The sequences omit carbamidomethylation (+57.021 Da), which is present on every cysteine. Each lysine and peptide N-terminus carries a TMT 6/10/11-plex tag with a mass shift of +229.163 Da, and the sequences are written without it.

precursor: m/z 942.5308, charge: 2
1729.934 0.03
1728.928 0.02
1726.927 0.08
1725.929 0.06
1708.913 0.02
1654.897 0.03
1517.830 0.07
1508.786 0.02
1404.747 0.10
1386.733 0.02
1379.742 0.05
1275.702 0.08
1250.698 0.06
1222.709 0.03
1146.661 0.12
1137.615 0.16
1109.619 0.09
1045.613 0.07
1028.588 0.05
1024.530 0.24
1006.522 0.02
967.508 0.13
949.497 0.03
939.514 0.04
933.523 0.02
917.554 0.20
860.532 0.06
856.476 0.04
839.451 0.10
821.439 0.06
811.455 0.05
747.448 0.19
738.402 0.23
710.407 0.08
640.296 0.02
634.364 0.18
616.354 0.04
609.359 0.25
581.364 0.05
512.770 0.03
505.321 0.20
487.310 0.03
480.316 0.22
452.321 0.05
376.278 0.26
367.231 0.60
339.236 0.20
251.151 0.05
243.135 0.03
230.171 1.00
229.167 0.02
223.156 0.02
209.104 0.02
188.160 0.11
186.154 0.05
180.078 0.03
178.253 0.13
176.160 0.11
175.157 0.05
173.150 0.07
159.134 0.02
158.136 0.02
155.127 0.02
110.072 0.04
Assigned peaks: y1+ = 376.28 | y2+ = 505.32 | y3+ = 634.36 | y4+ = 747.45 | y5+ = 860.53 | y6+ = 917.55 | y7+ = 1045.61 | y8+ = 1146.66 | y9+ = 1275.70 | y10+ = 1404.75 | y11+ = 1517.83 | b1+ = 367.23 | b2+ = 480.32 | b3+ = 609.36 | b4+ = 738.40 | b5+ = 839.45 | b6+ = 967.51 | b7+ = 1024.53 | b7++ = 512.77 | b8+ = 1137.62 | b9+ = 1250.70 | b10+ = 1379.74 | b11+ = 1508.79 | y2-H2O+ = 487.31 | y3-H2O+ = 616.35 | y7-NH3+ = 1028.59 | y10-H2O+ = 1386.73 | b5-H2O+ = 821.44 | b6-H2O+ = 949.50 | b7-H2O+ = 1006.52 | a1+ = 339.24 | a2+ = 452.32 | a3+ = 581.36 | a4+ = 710.41 | a5+ = 811.46 | a6+ = 939.51 | a8+ = 1109.62 | a9+ = 1222.71 | precursor-H2O++ = 933.52 | int(LE) = 243.14 | immonium H = 110.07 | cleaved tag = 230.17
Suggested sequence: HLEETQGLLEEK
Reliability: near certain
Theoretical neutral mass: 1883.0406 Da | Precursor mass error: +3.4 ppm | Share of listed intensity explained: 84% | Bond coverage: 11 of 11 | Residues whose order the peaks leave open: none

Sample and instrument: The sample comes from Desulfitobacterium hafniense DCB-2. The peptides result from digestion with trypsin. Spectra from Orbitrap Fusion Lumos, fragmentation method HCD.